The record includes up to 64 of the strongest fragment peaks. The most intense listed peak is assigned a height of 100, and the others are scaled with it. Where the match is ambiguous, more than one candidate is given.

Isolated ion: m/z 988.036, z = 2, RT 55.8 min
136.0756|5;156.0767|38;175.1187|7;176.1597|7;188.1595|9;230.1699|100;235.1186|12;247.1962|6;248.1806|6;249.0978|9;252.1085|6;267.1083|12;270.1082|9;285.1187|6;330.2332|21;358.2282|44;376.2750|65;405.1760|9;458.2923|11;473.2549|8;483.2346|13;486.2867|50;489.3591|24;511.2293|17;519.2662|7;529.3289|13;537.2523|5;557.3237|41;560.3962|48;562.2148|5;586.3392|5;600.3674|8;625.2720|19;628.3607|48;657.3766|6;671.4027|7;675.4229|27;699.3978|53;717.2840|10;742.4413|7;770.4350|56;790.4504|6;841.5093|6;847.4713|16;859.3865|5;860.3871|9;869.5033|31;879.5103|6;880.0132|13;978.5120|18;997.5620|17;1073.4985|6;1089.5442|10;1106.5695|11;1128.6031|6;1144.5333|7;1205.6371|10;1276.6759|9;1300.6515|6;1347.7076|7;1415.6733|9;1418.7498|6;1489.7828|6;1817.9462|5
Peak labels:
376.28	y1
489.36	y2
560.40	y3
675.42	y4
790.45	y5
847.47	y6
978.51	y7
1106.57	y8
1205.64	y9
1276.68	y10
1347.71	y11
1418.75	y12
1489.78	y13
358.23	b1
486.29	b2
557.32	b3
628.36	b4
699.40	b5
770.44	b6
869.50	b7
997.56	b8
1128.60	b9
1300.65	b11
1415.67	b12
1089.54	y8-NH3
330.23	a1
458.29	a2
529.33	a3
600.37	a4
671.40	a5
742.44	a6
841.51	a7
230.17	cleaved tag
Top candidate: [TMT6plex]-QQAAAAVQMGDDALK[TMT6plex]
Confidence: confident
Formula: C78[13C]8H145N21[15N]2O27S | Theoretical neutral mass: 1974.0610 Da | Source protein: Combover, isoform A (cmb, Q9VU76) | Taxon: Drosophila melanogaster | Residues the ladder does not order: none

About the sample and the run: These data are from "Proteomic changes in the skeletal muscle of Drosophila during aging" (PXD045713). Origin (species): Drosophila melanogaster. The sample: run type: fraction series; strain: w1118; material: thorax (skeletal muscle), male; mixed conditions: age 1 week and 8 weeks; fraction: 11. Protease for the digest: trypsin. Fragment spectra were generated by HCD and measured on Orbitrap Fusion.